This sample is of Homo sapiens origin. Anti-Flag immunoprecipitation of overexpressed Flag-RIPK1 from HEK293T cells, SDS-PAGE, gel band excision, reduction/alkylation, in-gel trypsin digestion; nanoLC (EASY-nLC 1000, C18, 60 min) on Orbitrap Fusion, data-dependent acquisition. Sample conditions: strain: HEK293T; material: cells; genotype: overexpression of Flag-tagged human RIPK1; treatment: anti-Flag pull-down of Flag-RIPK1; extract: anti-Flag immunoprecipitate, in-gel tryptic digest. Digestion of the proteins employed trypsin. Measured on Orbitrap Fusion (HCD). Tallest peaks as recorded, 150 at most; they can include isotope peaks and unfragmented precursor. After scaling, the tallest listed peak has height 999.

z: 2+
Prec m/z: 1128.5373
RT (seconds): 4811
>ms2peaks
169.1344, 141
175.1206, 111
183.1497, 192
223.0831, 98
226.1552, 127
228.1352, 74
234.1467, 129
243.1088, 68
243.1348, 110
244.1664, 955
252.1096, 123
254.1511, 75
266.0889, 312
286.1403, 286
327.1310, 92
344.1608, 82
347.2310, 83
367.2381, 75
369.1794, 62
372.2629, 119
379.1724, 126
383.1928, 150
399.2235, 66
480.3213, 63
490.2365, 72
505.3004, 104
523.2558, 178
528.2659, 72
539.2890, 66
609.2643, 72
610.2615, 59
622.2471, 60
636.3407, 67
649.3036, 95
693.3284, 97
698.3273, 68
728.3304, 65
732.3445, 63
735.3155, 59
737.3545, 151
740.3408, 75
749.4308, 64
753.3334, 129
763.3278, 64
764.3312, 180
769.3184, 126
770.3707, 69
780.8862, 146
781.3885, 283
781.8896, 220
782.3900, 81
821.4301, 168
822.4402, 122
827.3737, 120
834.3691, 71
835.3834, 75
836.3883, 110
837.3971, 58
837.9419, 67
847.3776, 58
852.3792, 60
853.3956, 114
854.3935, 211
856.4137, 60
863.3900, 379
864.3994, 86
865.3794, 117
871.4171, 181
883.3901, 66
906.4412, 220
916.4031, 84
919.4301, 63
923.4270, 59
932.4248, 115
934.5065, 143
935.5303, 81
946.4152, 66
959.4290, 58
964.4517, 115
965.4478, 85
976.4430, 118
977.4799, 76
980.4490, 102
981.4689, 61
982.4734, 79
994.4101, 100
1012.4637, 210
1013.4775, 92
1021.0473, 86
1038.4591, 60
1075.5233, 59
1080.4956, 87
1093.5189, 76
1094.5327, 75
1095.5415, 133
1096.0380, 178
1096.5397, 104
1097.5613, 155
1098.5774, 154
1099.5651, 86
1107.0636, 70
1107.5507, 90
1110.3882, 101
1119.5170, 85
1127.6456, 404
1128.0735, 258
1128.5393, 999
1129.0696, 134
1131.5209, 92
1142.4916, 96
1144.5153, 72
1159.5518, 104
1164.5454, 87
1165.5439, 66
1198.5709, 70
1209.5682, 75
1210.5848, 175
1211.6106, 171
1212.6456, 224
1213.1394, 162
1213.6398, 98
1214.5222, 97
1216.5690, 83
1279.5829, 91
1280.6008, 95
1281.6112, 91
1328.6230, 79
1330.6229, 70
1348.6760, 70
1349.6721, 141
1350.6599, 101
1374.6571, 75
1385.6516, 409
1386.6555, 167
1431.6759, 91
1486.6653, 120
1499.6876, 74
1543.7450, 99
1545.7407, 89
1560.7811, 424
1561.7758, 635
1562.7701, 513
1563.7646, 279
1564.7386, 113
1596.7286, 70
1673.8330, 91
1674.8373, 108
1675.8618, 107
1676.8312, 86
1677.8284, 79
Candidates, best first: {"DGLLENQTPEFFQDVC(+47.98)KPK": "90%"}
Mods: trioxidation on C16
Calculated monoisotopic mass: 2255.0416 Da
Bond coverage: 11 of 18
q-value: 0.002
From protein: Fatty acid synthase (FASN, P49327)
Residues: 1977-1995
Taxon: Homo sapiens
Neutral mass: 2255.060 Da
Order not fixed by the main ion series: D1-L3, N6-Q7, P9-E10, F12-Q13, D14-V15, P18-K19
Fragment annotation: 226.16 (y2-18), 244.17 (y2), 286.14 (b3), 372.26 (y3), 399.22 (b4), 523.26 (y4), 528.27 (b5), 649.30 (int(PEFFQ)), 693.33 (y11^2+), 737.35 (y6), 753.33 (b7-17), 764.33 (int(PEFFQD)), 770.37 (b7), 853.40 (b8-18), 854.39 (b8-17), 871.42 (b8), 1012.46 (y8), 1080.50 (b10-17), 1119.52 (parent-18^2+), 1128.54 (parent^2+), 1159.55 (y9), 1385.65 (y11), 1386.66 (y11 isotope), 1486.67 (y12), 1596.73 (y13-18)